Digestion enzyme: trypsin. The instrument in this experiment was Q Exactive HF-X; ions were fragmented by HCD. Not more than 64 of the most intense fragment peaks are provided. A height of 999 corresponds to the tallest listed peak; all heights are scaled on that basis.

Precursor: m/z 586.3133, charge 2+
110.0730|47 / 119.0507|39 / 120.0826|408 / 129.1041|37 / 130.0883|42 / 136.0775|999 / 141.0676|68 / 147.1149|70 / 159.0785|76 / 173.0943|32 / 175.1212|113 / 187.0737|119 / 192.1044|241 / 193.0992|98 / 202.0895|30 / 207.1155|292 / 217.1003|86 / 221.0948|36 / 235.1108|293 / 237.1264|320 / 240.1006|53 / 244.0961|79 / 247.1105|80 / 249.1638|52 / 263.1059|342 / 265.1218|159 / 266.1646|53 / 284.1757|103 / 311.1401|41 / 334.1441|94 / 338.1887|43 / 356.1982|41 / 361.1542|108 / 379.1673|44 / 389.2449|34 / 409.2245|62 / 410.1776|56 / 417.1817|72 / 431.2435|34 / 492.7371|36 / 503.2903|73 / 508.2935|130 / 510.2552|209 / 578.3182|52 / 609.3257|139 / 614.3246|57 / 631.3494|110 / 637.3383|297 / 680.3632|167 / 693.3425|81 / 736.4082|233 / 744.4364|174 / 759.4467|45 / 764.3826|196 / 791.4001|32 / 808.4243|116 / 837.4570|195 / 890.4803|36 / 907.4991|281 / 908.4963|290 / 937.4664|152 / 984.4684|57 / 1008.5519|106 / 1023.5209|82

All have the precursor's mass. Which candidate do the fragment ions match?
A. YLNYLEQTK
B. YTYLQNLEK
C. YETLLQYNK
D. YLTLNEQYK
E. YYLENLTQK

B = YTYLQNLEK. Ion matches (b and y): 2 for A, 8 for B, 2 for C, 2 for D and 2 for E.

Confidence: almost certain
Peak annotations: y1-18 (129.10), y1-17 (130.09), imm(Y) (136.08), y1 (147.11), a2 (237.13), b2-18 (247.11), b2 (265.12), int. LQN (356.20), y3 (389.24), b3-18 (410.18), y4 (503.29), y5-17 (614.32), y5 (631.35), y6 (744.44), y7-17 (890.48), y7 (907.50), y8 (1008.55)
Likely also present: FDATVEVAYR [z=2] - y1 (175.12), b2 (263.11), b3 (334.14), y2 (338.19), y3 (409.22), y4 (508.29), y5 (637.34), y6 (736.41), y7 (837.46), y8 (908.50), y9 (1023.52)